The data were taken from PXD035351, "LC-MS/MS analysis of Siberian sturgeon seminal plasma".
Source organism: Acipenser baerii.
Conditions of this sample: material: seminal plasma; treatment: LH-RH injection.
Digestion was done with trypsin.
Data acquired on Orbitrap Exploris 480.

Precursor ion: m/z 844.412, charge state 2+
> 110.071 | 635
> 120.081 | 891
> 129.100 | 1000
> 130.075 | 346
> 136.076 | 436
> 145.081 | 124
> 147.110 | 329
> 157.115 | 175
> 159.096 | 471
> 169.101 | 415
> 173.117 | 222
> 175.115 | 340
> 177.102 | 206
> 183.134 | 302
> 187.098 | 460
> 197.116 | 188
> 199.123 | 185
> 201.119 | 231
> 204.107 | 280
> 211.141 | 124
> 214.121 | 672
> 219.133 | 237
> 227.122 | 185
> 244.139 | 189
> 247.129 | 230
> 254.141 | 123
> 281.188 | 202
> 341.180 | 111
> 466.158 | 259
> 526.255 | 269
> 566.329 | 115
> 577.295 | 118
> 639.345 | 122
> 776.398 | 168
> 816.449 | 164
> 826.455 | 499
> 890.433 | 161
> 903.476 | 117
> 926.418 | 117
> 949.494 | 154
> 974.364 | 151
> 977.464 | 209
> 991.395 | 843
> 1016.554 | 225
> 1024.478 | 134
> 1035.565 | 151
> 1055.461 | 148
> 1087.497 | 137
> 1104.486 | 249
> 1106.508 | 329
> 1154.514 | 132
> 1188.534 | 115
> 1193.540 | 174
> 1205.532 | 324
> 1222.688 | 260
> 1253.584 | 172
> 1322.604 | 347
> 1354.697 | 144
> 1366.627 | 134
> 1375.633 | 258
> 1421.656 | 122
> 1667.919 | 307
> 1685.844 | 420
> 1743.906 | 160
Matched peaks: 991.395: y9, 1104.486: y10, 1205.532: y11, 1375.633: y13, 214.121: b2, 1222.688: b12, 974.364: y9-17, 566.329: b6-18
Top hit: VNVGLTLPDKANPC(+45.99)SN
Conf.: strong
PTMs: methylthio (MMTS) blocking on C14 | Formula: C70H118N20O24S2 | Monoisotopic mass: 1686.8069 Da | Share of listed intensity explained: 17% | Bonds covered: 6 of 15 | Protein match: Ig mu chain C region (EOD39_18403, A0A444V141) | Precursor neutral mass: 1686.809 Da | Order not fixed by the main ion series: V1-N2, G4-L5, P8-N12, P13-N16